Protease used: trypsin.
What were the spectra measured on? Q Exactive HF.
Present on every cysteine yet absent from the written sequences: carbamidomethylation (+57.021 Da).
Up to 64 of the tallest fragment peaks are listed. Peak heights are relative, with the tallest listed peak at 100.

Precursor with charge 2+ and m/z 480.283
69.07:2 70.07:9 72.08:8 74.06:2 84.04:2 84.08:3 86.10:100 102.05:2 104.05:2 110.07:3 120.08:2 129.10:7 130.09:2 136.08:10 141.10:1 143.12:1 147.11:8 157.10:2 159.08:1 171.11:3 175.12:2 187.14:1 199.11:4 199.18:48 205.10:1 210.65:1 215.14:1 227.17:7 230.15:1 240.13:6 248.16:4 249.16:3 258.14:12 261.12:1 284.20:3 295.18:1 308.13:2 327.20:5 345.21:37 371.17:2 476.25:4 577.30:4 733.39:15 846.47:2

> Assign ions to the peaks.
147.11 = y1 +K | 248.16 = y2 +T | 345.21 = y3 +P | 476.25 = y4 +M | 577.30 = y5 +T | 733.39 = y7 +GV | 846.47 = y8 +I | 227.17 = b2 +LI | 284.20 = b3 +G | 129.10 = y1-H2O | 130.09 = y1-NH3 | 230.15 = y2-H2O | 327.20 = y3-H2O | 199.18 = a2 | 143.12 = int IG-CO | 157.10 = int GV | 171.11 = int IG | 199.11 = int PT | 240.13 = int GVT-H2O | 258.14 = int GVT | 70.07 = imm(P) | 72.08 = imm(V) | 74.06 = imm(T) | 84.08 = imm(K-NH3) | 86.10 = imm(L/I) | 104.05 = imm(M)

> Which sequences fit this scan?
LIGVTMPTK, 0.99

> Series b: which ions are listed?
b2 and b3.

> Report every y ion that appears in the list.
y1, y2, y3, y4, y5, y7 and y8.

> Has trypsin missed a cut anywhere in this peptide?
No.